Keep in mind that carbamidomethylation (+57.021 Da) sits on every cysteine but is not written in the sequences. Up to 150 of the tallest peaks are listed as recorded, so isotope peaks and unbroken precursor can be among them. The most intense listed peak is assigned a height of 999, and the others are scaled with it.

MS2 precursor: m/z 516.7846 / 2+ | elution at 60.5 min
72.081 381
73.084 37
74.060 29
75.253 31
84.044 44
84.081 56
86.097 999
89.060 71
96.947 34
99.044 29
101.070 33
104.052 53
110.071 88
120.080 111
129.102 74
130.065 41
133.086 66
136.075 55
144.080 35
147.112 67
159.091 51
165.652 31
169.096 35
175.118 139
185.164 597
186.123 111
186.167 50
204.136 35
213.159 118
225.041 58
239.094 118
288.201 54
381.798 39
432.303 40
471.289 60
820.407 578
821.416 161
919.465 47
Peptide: LVGGMITWR
Assignment confidence: leaning, 80%
Measured neutral mass: 1031.555 Da
Assigned peaks:
175.118: y_1
820.407: y_7
919.465: y_8
213.159: b_2
185.164: a_2
72.081: V immonium
74.060: T immonium
86.097: L/I immonium
104.052: M immonium
159.091: W immonium
73.084: V immonium iso1
186.167: a_2 iso1
821.416: y_7 iso1

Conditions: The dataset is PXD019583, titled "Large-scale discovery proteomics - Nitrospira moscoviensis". Source organism: Nitrospira moscoviensis. Digestion enzyme: trypsin. Which instrument? Q Exactive.